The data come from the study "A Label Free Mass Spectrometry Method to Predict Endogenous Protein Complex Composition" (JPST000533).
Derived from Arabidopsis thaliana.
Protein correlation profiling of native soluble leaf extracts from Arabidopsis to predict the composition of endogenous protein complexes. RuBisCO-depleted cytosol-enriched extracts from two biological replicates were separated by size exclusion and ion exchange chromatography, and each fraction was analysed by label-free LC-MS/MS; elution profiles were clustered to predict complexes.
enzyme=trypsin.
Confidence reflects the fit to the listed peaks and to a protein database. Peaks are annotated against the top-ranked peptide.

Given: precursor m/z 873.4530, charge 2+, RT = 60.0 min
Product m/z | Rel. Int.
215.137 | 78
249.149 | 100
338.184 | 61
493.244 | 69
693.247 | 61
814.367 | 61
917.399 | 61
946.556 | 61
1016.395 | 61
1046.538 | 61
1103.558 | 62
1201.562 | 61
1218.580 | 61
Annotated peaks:
ion	m/z
y(9)+	1046.538
y(10)+	1103.558
y(11)+	1218.580
y(11)-NH3+	1201.562
Leading candidate: VDISLDGGKNWVEASR
Chance of being right: 0.60